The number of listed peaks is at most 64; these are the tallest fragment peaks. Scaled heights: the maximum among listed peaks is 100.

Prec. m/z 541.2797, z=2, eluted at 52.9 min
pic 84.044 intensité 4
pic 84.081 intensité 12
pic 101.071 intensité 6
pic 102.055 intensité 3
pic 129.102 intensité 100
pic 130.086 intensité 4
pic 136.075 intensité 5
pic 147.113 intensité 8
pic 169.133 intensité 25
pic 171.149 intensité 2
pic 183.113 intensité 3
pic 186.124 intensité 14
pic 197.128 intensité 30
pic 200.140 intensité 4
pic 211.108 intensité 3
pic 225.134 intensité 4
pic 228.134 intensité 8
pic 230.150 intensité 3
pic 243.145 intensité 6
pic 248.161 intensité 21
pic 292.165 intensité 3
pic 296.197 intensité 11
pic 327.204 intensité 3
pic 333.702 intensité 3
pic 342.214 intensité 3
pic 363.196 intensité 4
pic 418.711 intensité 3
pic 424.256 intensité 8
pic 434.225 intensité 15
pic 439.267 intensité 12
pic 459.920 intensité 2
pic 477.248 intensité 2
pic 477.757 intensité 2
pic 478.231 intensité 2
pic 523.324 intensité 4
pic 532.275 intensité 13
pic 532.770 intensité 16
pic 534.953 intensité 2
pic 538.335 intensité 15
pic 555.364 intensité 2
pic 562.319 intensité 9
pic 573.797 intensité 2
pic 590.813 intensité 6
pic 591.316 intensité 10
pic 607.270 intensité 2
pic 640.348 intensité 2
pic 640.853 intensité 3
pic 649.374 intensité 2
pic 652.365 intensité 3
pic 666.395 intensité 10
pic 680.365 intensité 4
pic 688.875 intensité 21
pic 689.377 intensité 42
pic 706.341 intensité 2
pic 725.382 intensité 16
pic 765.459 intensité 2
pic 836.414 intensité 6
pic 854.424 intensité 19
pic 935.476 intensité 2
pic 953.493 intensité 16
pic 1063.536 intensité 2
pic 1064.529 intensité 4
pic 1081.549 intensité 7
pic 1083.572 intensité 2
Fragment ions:
147.113 y1
248.161 y2
434.225 y4
562.319 y5
725.382 y6
363.196 y6^2
854.424 y7
953.493 y8
477.248 y8^2
228.134 b2
129.102 y1-H2O
130.086 y1-NH3
230.150 y2-H2O
836.414 y7-H2O
418.711 y7-H2O^2
935.476 y8-H2O
211.108 b2-NH3
101.071 a1
200.140 a2
532.275 prec-H2O^2
532.770 prec-NH3^2
1081.549 prec
478.231 internal EYKG
84.044 immonium E-H2O
84.081 immonium K-NH3
102.055 immonium E
136.075 immonium Y
Match: QVEYKGETK, near certain
Modified residues: none | Elemental formula: C47H76N12O17 | Mass error: -0.3 ppm | Neutral mass: 1080.545 Da | Termini: one end was not made by the enzyme | Residues whose order the peaks leave open: G6-E7

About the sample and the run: Conditions of this sample: organism: Saccharomyces cerevisiae. The peptides result from digestion with trypsin. The spectra were recorded with HCD fragmentation.